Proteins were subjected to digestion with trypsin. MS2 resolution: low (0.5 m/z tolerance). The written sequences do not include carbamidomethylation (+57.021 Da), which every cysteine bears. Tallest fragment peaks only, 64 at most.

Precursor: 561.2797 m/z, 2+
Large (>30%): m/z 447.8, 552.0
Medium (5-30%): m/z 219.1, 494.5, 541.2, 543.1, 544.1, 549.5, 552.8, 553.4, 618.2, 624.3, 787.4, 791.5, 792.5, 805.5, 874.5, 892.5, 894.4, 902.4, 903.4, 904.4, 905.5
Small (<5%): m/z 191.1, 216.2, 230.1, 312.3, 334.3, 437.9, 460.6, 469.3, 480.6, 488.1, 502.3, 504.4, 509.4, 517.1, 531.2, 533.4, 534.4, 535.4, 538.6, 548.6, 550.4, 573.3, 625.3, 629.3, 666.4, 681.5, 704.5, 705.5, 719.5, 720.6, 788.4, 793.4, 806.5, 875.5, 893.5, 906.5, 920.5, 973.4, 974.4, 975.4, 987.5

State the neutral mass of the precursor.
Applying (m/z − 1.00728) × 2 yields 1120.545 Da.

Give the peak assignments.
502.3 -> y4 | 573.3 -> y5 | 704.5 -> y6 | 805.5 -> y7 | 892.5 -> y8 | 230.1 -> b2 | 787.4 -> y7-H2O | 874.5 -> y8-H2O | 531.2 -> b5-H2O | 552.0 -> parent-H2O++ | 806.5 -> y7 isotope | 893.5 -> y8 isotope

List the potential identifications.
NDSTMAEIIK
Probability correct: 99%

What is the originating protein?
Sulfotransferase domain-containing protein (A0A8W8IL35), residues 237 to 246 (other genes whose proteins hold it: 2).